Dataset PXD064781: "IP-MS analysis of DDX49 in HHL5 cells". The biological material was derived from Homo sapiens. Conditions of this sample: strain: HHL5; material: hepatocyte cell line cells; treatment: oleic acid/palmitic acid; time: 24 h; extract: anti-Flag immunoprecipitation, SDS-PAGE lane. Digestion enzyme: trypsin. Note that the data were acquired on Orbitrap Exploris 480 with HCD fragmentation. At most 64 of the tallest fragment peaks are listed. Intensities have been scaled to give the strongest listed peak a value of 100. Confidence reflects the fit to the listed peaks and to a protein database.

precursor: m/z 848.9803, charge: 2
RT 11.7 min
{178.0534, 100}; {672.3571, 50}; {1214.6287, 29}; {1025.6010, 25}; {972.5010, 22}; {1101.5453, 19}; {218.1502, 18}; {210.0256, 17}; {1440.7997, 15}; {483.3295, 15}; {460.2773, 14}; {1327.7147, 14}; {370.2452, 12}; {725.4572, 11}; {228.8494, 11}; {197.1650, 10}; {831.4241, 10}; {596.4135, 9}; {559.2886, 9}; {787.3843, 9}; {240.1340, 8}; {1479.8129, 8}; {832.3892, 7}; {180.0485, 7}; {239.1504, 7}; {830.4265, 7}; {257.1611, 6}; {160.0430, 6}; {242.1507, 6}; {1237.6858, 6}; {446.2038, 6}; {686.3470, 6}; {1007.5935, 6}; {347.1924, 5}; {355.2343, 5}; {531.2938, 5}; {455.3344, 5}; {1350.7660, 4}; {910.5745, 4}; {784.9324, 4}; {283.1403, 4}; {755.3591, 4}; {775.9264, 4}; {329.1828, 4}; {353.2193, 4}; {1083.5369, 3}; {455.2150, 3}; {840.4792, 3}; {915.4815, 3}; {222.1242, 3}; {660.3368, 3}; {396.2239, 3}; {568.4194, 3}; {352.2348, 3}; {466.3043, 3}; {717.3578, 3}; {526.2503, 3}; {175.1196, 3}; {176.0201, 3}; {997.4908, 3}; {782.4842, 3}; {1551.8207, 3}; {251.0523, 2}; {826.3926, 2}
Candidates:
  KQLILEGKDPDLEAK (0.99)
Mods: none; Chemical formula: C75H129N19O25; Calculated monoisotopic mass: 1695.9407 Da; Matched intensity: 61%; Bond coverage: 13 of 14; Source protein: Probable ATP-dependent RNA helicase DDX49 (DDX49, Q9Y6V7); Residues: 414-428
Explained peaks:
{178.0534, 100} ?; {672.3571, 50} y6+; {1214.6287, 29} y11+; {1025.6010, 25} b9+; {972.5010, 22} y9+; {1101.5453, 19} y10+; {218.1502, 18} y2+; {210.0256, 17} ?; {1440.7997, 15} y13+; {483.3295, 15} b4+; {460.2773, 14} y4+; {1327.7147, 14} y12+; {370.2452, 12} b3+; {725.4572, 11} b6+; {228.8494, 11} ?; {197.1650, 10} ?; {831.4241, 10} ?; {596.4135, 9} b5+; {559.2886, 9} ?; {787.3843, 9} y7+; {240.1340, 8} b2-NH3+; {1479.8129, 8} b13+; {832.3892, 7} ?; {180.0485, 7} ?; {239.1504, 7} b2-H2O+; {830.4265, 7} ?; {257.1611, 6} b2+; {160.0430, 6} ?; {242.1507, 6} QL internal; {1237.6858, 6} b11+; {446.2038, 6} ?; {686.3470, 6} ?; {1007.5935, 6} b9-H2O+; {347.1924, 5} y3+; {355.2343, 5} QLI internal; {531.2938, 5} ?; {455.3344, 5} a4+; {1350.7660, 4} b12+; {910.5745, 4} b8+; {784.9324, 4} y14++; {283.1403, 4} ?; {755.3591, 4} ?; {775.9264, 4} b14++; {329.1828, 4} y3-H2O+; {353.2193, 4} b3-NH3+; {1083.5369, 3} y10-H2O+; {455.2150, 3} PDLE internal; {840.4792, 3} ?; {915.4815, 3} y8+; {222.1242, 3} ?; {660.3368, 3} ?; {396.2239, 3} ?; {568.4194, 3} a5+; {352.2348, 3} b3-H2O+; {466.3043, 3} b4-NH3+; {717.3578, 3} ?; {526.2503, 3} PDLEA internal; {175.1196, 3} ?; {176.0201, 3} ?; {997.4908, 3} ?; {782.4842, 3} b7+; {1551.8207, 3} y14-NH3+; {251.0523, 2} ?; {826.3926, 2} ?